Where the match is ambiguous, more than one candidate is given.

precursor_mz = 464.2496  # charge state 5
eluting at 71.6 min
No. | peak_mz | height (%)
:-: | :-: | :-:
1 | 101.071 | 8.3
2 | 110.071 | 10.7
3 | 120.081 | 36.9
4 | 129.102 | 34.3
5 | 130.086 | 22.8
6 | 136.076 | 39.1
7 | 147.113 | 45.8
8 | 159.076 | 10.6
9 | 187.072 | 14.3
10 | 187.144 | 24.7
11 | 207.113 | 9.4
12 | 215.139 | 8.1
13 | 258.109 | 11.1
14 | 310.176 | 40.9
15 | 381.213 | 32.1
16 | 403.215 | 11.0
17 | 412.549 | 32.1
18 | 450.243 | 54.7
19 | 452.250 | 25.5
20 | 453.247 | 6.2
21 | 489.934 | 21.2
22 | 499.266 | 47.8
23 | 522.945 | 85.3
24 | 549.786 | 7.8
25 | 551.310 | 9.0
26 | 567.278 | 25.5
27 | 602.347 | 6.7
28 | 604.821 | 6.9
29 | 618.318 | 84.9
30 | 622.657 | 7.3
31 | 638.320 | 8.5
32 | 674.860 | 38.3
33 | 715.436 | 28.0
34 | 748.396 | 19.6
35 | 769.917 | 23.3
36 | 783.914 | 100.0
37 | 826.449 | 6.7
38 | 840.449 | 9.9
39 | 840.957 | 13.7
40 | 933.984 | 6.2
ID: GRELYERPPHLFAIADAAYK
P(correct): 0.99
Not ruled out: none close
Mods: none
Formula: C107H161N29O29
Precursor mass error: +4.4 ppm
Bonds covered: 11 of 19
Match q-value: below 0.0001
Observed mass: 2316.212 Da
Labelled peaks: 110.071 Imm-H, 120.081 Imm-F, 129.102 y1-H2O, 130.086 y1-NH3, 136.076 Imm-Y, 147.113 y1, 159.076 internal AD-CO, 187.072 internal AD, 258.109 internal ADA, 310.176 y2, 381.213 y3, 412.549 b10(3+), 450.243 b11(3+), 452.250 y4, 499.266 b12(3+), 522.945 b13(3+), 549.786 b9(2+), 567.278 y5, 618.318 b10(2+), 622.657 b16(3+), 638.320 y6, 674.860 b11(2+), 748.396 b12(2+), 783.914 b13(2+), 840.449 b14(2+), 840.957 b14(2+) isotope

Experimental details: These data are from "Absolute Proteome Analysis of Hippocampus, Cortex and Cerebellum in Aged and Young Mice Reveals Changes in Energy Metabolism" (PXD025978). The sample material stems from Mus musculus. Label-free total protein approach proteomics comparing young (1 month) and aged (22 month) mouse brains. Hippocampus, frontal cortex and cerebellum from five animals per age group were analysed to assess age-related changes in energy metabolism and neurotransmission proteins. Enzyme used for proteolysis: trypsin. Precursors were fragmented using HCD; instrument: Q Exactive HF.